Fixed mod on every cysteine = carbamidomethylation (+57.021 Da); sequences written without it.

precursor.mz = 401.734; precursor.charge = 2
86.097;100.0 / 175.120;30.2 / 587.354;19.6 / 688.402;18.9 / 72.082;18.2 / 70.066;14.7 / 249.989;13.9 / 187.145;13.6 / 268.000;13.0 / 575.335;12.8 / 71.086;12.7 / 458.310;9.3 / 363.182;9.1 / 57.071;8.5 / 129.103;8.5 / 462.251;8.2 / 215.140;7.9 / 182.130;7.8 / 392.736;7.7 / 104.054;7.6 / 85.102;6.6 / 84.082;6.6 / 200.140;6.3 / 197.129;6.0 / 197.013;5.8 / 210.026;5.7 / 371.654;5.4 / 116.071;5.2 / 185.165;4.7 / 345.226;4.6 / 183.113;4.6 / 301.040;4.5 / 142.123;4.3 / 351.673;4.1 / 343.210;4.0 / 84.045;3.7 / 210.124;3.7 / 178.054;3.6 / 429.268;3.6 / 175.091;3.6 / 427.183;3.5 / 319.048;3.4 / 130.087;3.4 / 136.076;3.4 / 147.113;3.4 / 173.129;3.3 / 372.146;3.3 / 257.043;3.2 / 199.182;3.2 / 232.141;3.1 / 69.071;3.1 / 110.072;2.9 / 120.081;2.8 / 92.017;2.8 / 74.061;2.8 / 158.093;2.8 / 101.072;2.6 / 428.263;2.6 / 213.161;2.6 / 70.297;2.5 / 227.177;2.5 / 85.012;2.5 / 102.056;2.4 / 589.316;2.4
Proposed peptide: QVLVMGR [0.98]
Bond coverage: 5 of 6
Matched peaks:
72.08,Imm-V
84.05,Imm-Q-NH3
86.10,Imm-L/I
101.07,a1
104.05,Imm-M
158.09,y1-NH3
175.12,y1
185.17,int VL-CO
200.14,a2
210.12,b2-H2O
213.16,int VL
232.14,y2
363.18,y3
462.25,y4
575.34,y5

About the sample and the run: The protease here was trypsin. Acquired on Q Exactive.